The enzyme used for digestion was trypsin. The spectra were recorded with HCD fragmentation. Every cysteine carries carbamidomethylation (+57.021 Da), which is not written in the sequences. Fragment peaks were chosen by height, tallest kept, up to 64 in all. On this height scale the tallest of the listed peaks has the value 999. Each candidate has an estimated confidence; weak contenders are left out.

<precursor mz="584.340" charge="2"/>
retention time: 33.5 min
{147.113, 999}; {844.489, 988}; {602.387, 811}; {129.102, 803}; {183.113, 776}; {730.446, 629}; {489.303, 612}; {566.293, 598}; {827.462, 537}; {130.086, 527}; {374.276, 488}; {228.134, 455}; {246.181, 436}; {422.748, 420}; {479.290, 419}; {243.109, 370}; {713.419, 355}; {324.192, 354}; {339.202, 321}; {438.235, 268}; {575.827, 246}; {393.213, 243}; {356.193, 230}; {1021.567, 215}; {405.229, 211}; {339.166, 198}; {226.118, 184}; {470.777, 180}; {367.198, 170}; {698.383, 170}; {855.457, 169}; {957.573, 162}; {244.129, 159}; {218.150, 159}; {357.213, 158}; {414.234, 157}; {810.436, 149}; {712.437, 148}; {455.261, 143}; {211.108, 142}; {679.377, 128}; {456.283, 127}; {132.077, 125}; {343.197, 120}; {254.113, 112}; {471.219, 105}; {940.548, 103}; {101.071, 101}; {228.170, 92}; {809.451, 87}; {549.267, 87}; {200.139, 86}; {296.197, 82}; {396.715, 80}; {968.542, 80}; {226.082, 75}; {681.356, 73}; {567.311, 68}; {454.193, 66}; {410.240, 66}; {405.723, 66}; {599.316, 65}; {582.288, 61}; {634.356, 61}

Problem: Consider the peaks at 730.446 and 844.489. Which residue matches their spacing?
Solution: The step is 114.043; asparagine (N) has residue mass 114.043 and matches it.

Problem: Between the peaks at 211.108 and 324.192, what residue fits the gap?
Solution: gap=113.084; residue=leucine or isoleucine (L/I); residue mass=113.084

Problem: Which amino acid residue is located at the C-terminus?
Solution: It is lysine (K).

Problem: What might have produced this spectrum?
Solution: (-17.03)-QVLNQIDKVK [almost certain]

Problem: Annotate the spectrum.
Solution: 101.071 = Imm-Q, 129.102 = y1-H2O, 130.086 = y1-NH3, 147.113 = y1, 183.113 = a2, 200.139 = int. LN-CO, 211.108 = b2, 228.134 = int. LN, 228.170 = y2-H2O, 243.109 = int. NQ, 244.129 = int. DK, 246.181 = y2, 296.197 = a3, 324.192 = b3, 343.197 = int. DKV, 356.193 = int. LNQ, 357.213 = y6-NH3++, 374.276 = y3, 410.240 = a4, 414.234 = y7-NH3++, 422.748 = y7++, 438.235 = b4, 455.261 = int. VLNQ, 456.283 = int. IDKV, 470.777 = y8-NH3++, 471.219 = int. NQID, 479.290 = y8++, 489.303 = y4, 549.267 = b5-NH3, 566.293 = b5, 575.827 = precursor-NH3++, 602.387 = y5, 679.377 = b6, 712.437 = y6-H2O, 713.419 = y6-NH3, 730.446 = y6, 827.462 = y7-NH3, 844.489 = y7, 940.548 = y8-NH3, 957.573 = y8, 1021.567 = b9

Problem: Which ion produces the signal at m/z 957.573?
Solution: That peak, m/z 957.573, is y8: the last 8 residues (LNQIDKVK), charge 1+.

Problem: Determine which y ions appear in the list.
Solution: y1, y2, y3, y4, y5, y6, y7 and y8.

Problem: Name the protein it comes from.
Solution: Alpha-2-HS-glycoprotein (Ahsg, P29699), residues 58 to 67.

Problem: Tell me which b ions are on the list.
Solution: b2, b3, b4, b5, b6 and b9.